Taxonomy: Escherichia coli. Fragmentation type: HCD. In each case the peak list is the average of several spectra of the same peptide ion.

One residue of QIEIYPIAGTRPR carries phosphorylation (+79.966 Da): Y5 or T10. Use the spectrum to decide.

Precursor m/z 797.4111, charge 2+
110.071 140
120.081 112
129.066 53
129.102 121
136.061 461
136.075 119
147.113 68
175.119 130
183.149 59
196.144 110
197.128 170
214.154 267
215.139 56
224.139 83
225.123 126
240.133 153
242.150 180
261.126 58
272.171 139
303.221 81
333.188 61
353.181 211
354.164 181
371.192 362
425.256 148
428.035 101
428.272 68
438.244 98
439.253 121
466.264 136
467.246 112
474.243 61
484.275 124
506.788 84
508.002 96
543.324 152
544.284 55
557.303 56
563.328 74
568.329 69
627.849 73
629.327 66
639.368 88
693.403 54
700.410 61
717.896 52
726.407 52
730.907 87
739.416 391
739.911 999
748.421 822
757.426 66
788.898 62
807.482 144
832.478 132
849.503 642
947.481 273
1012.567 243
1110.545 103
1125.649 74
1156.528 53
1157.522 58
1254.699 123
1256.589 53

The residue carrying it is T10: QIEIYPIAGT(ph)RPR. The fragment evidence, y8++ at 474.243 and y8+ at 947.481, agrees with T10 but not with Y5.

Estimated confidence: 99%
Ions assigned: internal AG = 129.066, imm. Y = 136.075, y1+ = 175.119, a2+ = 214.154, b2-H2O+ = 224.139, b2-NH3+ = 225.123, b2+ = 242.150, internal YP = 261.126, y2+ = 272.171, b3-H2O+ = 353.181, b3-NH3+ = 354.164, b3+ = 371.192, y8-H3PO4++ = 425.256, y3+ = 428.272, b4-H2O+ = 466.264, b4-NH3+ = 467.246, y8++ = 474.243, b4+ = 484.275, y9-H3PO4++ = 506.788, y10-H3PO4++ = 563.328, y5-H3PO4+ = 568.329, y11-H3PO4++ = 627.849, b5-H2O+ = 629.327, y6-H3PO4+ = 639.368, precursor-H3PO4++ = 748.421, precursor-NH3++ = 788.898, y8-H3PO4+ = 849.503, y8+ = 947.481, y9-H3PO4+ = 1012.567, y9+ = 1110.545, y10-H3PO4+ = 1125.649, y11-H3PO4+ = 1254.699